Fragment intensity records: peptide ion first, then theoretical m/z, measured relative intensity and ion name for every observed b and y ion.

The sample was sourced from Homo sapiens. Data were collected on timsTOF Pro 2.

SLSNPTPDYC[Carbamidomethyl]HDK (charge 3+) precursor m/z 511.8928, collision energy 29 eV
467.69 100 y7++
566.74 98 y9++
722.29 63 y5+
934.37 92 y7+
1035.42 54 y8+
1132.47 36 y9+

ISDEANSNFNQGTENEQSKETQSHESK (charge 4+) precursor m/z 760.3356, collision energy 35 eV
445.19 42 b4+
500.25 18 y4+
516.23 37 b5+
587.28 32 y5+
630.27 28 b6+
709.33 46 y12++
766.35 20 y13++
816.38 24 y7+
830.87 38 y14++
831.35 25 b8+
881.40 33 y15++
909.91 65 y16++
973.94 100 y17++
978.42 21 b9+
1030.96 31 y18++
1205.03 30 y21++

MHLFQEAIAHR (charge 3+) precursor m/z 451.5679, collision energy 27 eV
269.11 81 b2+
383.21 100 y3+
496.30 58 y4+
529.26 97 b4+
567.34 75 y5+
611.33 29 y10++
657.32 13 b5+
696.38 40 y6+
786.36 58 b6+
824.44 87 y7+
857.40 80 b7+

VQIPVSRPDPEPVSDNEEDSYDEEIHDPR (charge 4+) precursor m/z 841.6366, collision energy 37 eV
228.13 92 b2+
272.17 100 y2+
341.22 63 b3+
387.20 11 y3+
390.74 17 b7++
438.27 18 b4+
439.27 14 b8++
496.78 19 b9++
505.73 14 y8++
524.26 31 y4+
537.34 9 b5+
587.26 24 y9++
609.83 24 b11++
630.78 17 y10++
637.34 11 y5+
658.35 14 b12++
707.89 20 b13++
751.40 12 b14++
766.38 12 y6+
817.33 17 y13++
865.94 10 b16++
874.36 7 y14++
877.53 16 b8+
895.43 9 y7+
931.87 23 y15++
975.39 41 y16++
992.55 12 b9+
994.98 15 b18++
1010.45 28 y8+
1073.45 17 y18++
1173.52 6 y9+
1186.49 10 y20++
1218.65 8 b11+
1235.06 8 b22++
1260.55 18 y10+
1375.58 1 y11+

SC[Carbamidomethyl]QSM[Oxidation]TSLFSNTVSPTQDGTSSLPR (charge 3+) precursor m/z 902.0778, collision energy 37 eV
272.17 100 y2+
472.29 43 y4+
559.32 35 y5+
579.79 68 y11++
610.20 87 b5+
623.31 62 y12++
711.24 39 b6+
717.39 33 y7+
832.42 52 y8+
897.44 51 y17++
911.36 52 b8+
960.47 26 y9+
1058.43 41 b9+
1158.57 46 y11+
1245.61 50 y12+
1344.68 37 y13+

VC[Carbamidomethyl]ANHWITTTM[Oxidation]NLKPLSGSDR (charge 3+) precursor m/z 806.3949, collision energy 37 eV
434.20 35 y4+
521.23 42 y5+
543.80 39 y10++
582.25 38 b5+
634.32 39 y6+
723.32 36 b12++
731.37 29 y7+
768.32 31 b6+
825.43 49 y15++
859.46 40 y8+
881.41 29 b7+
918.47 100 y16++
972.55 23 y9+
987.00 53 y17++
1086.59 38 y10+